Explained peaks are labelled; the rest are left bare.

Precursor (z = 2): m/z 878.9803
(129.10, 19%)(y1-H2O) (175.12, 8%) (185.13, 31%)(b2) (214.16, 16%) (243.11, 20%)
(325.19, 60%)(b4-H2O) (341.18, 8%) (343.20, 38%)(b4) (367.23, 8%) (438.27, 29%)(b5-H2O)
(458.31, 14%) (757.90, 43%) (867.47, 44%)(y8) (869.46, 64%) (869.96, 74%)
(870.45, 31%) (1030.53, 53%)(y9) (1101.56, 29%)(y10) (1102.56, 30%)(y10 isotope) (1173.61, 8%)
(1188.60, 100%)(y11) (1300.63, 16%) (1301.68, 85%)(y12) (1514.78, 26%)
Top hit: ALASILSAYGVDQHLAK (fairly confident, 90%)
Modified residues: none | Chemical formula: C79H129N21O24 | Precursor mass error: -3.3 ppm | Explained intensity: 61% | Bonds covered: 7 of 16 | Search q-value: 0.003 | Source protein: ATP-binding protein (PP_3988, Q88FU4) | Protein positions: 646-662 | Protein's organism: Pseudomonas putida | Order not shown by the fragments: A1-L2, A3-S4, G10-K17

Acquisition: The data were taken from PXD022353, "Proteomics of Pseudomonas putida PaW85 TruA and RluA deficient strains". This one is from Pseudomonas putida KT2440. Experimental condition: strain: PaW85 (KT2440 isogenic); material: whole cells; genotype: rluA deletion; medium: M9 glucose + casamino acids; time: mid-log phase. Digestion enzyme: trypsin. Measured on LTQ Orbitrap XL.